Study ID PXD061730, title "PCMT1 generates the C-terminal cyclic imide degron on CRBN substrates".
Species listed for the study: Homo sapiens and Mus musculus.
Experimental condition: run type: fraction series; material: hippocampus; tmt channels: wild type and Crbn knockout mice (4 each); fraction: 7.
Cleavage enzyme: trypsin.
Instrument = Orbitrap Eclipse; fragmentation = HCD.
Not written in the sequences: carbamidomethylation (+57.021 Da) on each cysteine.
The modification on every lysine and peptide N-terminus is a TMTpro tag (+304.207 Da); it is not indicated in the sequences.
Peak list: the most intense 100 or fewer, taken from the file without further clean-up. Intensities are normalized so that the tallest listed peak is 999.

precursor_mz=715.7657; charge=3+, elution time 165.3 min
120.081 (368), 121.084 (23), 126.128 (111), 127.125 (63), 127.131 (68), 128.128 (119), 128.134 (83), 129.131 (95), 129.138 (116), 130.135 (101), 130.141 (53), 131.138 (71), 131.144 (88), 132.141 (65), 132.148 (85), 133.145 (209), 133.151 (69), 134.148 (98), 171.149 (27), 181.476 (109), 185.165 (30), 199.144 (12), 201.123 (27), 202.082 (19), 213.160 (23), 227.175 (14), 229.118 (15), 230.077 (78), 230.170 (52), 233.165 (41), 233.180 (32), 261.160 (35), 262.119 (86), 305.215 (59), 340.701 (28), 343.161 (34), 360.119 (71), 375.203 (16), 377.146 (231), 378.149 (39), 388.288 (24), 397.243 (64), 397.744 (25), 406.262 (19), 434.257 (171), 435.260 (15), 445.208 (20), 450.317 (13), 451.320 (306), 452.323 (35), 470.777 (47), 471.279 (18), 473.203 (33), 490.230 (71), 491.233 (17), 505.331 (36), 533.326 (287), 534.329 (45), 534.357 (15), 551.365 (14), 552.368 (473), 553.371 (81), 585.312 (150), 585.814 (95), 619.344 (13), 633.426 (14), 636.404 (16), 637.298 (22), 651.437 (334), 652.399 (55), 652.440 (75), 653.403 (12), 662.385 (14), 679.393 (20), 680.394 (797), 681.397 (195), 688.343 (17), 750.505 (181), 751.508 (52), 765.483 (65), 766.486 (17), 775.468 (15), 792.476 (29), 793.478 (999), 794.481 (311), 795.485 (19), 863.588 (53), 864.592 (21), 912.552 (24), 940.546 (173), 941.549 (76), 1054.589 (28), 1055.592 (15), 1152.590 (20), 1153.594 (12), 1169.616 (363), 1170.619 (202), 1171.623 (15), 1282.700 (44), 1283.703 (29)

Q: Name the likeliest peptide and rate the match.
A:
  EVFLFNDLLVVTK | 99%

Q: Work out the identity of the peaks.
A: b4 at 793.478 | b3 at 680.394 | y2 at 552.368 | Imm-F at 120.081 | b7 at 1169.616 | y3 at 651.437 | b4+i at 794.481 | y1 at 451.320 | b2 at 533.326 | int FND at 377.146 | tag reporter at 133.145 | b7+i at 1170.619 | b3+i at 681.397 | y4 at 750.505 | b5 at 940.546 | b1 at 434.257 | tag reporter at 128.128 | tag reporter at 129.138 | tag reporter at 126.128 | tag reporter at 130.135 | tag reporter at 134.148 | tag reporter at 129.131 | tag reporter at 131.144 | int FN at 262.119 | tag reporter at 132.148 | tag reporter at 128.134 | y2+i at 553.371 | int ND at 230.077 | b5+i at 941.549 | y3+i at 652.440 | tag reporter at 131.138 | int LFND at 490.230 | tag reporter at 133.151 | tag reporter at 127.131 | a4 at 765.483 | tag reporter at 132.141 | tag reporter at 127.125 | tag ion at 305.215 | a3 at 652.399 | tag reporter at 130.141 | y5 at 863.588 | y4+i at 751.508 | b2+i at 534.329 | b8 at 1282.700 | int FL-CO at 233.165 | int FND+i at 378.149 | a2 at 505.331 | int FL at 261.160 | y1+i at 452.323 | int NDL at 343.161 | int LV-CO at 185.165 | b8+i at 1283.703 | b6 at 1054.589 | int VT at 201.123 | int VV-CO at 171.149 | a5 at 912.552 | Imm-F+i at 121.084 | int LV at 213.160 | y5+i at 864.592 | b7-NH3 at 1152.590 | int ND-CO at 202.082 | b4+2i at 795.485 | a1 at 406.262 | a4+i at 766.486 | int LFND+i at 491.233 | int LFN at 375.203 | b1+i at 435.260 | b4-H2O at 775.468 | b6+i at 1055.592 | b7+2i at 1171.623 | int DL at 229.118 | y2-H2O at 534.357 | b3-H2O at 662.385 | y3-H2O at 633.426 | int LL at 227.175 | int VV at 199.144 | b7-NH3+i at 1153.594 | a3+i at 653.403

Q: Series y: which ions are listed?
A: y1, y2, y3, y4 and y5.

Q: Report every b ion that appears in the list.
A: b1, b2, b3, b4, b5, b6, b7 and b8.

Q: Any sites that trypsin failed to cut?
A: No.